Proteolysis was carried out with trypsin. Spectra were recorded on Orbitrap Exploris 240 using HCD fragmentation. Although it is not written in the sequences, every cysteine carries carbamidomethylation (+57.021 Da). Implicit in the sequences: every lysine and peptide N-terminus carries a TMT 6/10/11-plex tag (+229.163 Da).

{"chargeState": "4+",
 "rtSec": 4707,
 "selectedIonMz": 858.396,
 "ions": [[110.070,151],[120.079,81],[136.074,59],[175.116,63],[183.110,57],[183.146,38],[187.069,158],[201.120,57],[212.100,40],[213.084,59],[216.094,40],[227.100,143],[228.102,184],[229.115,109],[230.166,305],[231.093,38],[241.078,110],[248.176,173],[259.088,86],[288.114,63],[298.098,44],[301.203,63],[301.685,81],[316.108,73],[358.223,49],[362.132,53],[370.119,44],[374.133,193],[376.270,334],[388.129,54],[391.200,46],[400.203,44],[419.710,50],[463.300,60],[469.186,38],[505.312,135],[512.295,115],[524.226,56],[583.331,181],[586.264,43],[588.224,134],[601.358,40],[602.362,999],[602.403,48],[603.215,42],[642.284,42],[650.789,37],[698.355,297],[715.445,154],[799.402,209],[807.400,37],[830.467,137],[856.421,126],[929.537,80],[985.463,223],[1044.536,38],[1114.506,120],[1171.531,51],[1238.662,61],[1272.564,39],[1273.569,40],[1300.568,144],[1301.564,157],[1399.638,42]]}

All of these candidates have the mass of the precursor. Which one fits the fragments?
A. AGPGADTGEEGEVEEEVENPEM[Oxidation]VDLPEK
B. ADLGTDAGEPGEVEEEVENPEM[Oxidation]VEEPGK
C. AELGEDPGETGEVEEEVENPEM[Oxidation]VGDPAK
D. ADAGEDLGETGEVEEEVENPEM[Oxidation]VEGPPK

AGPGADTGEEGEVEEEVENPEM[Oxidation]VDLPEK, option A.

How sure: 99%
What each peak is:
602.36,y3
376.27,y1
230.17,tag ion
698.36,b6
985.46,b9
799.40,b7
374.13,internal PEM[Oxidation]
583.33,b5
187.07,internal AD
1301.56,b12 isotope
715.45,y4
1300.57,b12
227.10,internal PE
830.47,y5
505.31,y2
588.22,internal PEM[Oxidation]VD
856.42,b8
1114.51,b10
512.30,b4
241.08,internal EE-H2O
229.12,internal EV
259.09,internal EE
301.69,y3++
929.54,y6
316.11,internal GEE
288.11,internal ADT
301.20,b1
1238.66,y9-CH4SO
201.12,internal EV-CO
388.13,internal EEE
362.13,internal M[Oxidation]VD
1171.53,b11
358.22,b2
298.10,internal GEE-H2O
370.12,internal EEE-H2O
1399.64,b13
1273.57,a12 isotope
212.10,internal NP
1272.56,a12
231.09,internal EE-CO